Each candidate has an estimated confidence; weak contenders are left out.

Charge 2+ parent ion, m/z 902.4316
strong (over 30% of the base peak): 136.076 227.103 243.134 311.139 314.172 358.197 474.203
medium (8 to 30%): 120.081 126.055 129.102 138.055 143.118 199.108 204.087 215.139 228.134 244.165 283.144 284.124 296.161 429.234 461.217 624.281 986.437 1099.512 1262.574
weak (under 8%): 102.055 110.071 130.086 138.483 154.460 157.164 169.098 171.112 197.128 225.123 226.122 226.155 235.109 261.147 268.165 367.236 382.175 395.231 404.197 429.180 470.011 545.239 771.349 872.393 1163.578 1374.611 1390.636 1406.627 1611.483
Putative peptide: ELAVQ(deam)YLNTFYGC(cam)PK - 75%; else ELAVQYLNTFYGC(cam)PK selected as M+1 - 25%
Marked peaks (best match):
102.055  a(1)
120.081  Imm-F
129.102  y(1)-H2O
130.086  y(1)-NH3
136.076  Imm-Y
215.139  a(2)
225.123  b(2)-H2O
226.155  y(2)-H2O
243.134  b(2)
244.165  y(2)
296.161  b(3)-H2O
314.172  b(3)
395.231  b(4)-H2O
404.197  y(3)
461.217  y(4)
624.281  y(5)
771.349  y(6)
872.393  y(7)
986.437  y(8)
1099.512  y(9)
1262.574  y(10)
1374.611  y(11)-NH3

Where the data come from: Species sampled: Homo sapiens. The sample: material: cerebrospinal fluid; method: label-free nanoLC-MS/MS, Q Exactive DDA Top12. Note that fragmentation was by HCD.